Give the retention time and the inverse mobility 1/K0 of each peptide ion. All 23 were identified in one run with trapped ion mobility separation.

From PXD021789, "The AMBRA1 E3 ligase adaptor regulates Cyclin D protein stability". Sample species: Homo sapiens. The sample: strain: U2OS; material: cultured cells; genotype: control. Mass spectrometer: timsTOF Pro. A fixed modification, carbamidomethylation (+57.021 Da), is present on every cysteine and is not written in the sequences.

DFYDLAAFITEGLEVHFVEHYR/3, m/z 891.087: 44.1 min, 1/K0 1.093
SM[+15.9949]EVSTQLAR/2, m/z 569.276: 8.1 min, 1/K0 0.893
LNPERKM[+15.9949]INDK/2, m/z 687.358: 8.7 min, 1/K0 1.007
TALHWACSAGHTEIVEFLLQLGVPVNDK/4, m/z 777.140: 37.6 min, 1/K0 0.917
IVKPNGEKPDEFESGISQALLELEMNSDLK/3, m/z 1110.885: 33.5 min, 1/K0 1.095
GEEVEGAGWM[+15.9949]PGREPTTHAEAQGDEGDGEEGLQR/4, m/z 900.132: 14.7 min, 1/K0 0.949
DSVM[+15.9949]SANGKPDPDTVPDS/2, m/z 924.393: 9.9 min, 1/K0 1.096
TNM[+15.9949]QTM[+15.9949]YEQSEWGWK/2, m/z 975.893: 17.8 min, 1/K0 1.121
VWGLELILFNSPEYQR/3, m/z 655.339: 37.2 min, 1/K0 0.930
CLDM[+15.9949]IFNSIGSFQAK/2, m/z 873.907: 28.0 min, 1/K0 1.103
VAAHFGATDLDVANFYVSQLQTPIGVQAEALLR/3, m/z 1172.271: 37.7 min, 1/K0 1.153
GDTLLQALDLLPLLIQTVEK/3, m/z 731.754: 47.1 min, 1/K0 1.005
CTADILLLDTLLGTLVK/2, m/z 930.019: 45.7 min, 1/K0 1.170
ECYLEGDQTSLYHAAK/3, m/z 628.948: 15.4 min, 1/K0 0.925
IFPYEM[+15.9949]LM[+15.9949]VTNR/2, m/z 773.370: 21.6 min, 1/K0 1.051
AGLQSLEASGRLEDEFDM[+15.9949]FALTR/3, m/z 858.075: 30.0 min, 1/K0 0.974
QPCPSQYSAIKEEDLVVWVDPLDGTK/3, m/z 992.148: 30.1 min, 1/K0 1.054
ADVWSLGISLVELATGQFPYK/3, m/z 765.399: 47.0 min, 1/K0 1.018
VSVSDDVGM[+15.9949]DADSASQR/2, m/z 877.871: 10.8 min, 1/K0 1.085
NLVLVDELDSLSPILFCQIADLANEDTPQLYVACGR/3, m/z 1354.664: 47.0 min, 1/K0 1.226
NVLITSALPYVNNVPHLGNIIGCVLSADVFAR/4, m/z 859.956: 42.8 min, 1/K0 1.098
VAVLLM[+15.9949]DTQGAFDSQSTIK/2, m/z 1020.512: 23.0 min, 1/K0 1.187
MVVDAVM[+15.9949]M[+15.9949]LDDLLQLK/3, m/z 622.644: 37.0 min, 1/K0 0.881